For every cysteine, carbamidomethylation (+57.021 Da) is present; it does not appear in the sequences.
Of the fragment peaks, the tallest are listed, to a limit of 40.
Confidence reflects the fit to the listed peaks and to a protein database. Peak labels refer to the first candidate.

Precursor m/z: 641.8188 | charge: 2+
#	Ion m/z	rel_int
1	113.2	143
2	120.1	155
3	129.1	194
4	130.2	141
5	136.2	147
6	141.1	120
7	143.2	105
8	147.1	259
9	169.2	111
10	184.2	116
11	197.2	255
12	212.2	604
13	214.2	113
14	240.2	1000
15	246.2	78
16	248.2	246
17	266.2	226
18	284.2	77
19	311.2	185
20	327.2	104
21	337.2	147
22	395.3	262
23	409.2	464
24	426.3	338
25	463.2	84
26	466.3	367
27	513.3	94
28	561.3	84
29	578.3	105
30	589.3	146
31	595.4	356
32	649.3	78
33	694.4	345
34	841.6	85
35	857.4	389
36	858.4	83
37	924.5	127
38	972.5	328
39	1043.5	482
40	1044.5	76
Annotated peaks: y1 +K = 147.1, y2 +T = 248.2, y3 +F = 395.3, y4 +A = 466.3, y5 +E = 595.4, y6 +V = 694.4, y7 +Y = 857.4, y8 +D = 972.5, y9 +A = 1043.5, b2 +(+26)-VN = 240.2, b3 +A = 311.2, b4 +D = 426.3, b5 +Y = 589.3, y1-H2O = 129.1, y5-NH3 = 578.3, y9-H2O++ = 513.3, b4-NH3 = 409.2, a2 = 212.2, a5 = 561.3, Imm-F = 120.1, Imm-Y = 136.2, y7 isotope = 858.4, y9 isotope = 1044.5
Leading candidate: (+26)-VNADYVEAFTK (0.90)
Calculated mass: 1281.6241 Da
Precursor error: -0.8 ppm
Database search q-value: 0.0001
Order not shown by the fragments: V1-N2

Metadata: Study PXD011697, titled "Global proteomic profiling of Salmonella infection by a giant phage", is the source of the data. Sample organism: Salmonella phage SPN3US. Sample details: material: cells; medium: M9CA medium with glucose. Enzyme: trypsin. Data were collected on Orbitrap Fusion Lumos. The fragment scans are low resolution (about ±0.5 m/z).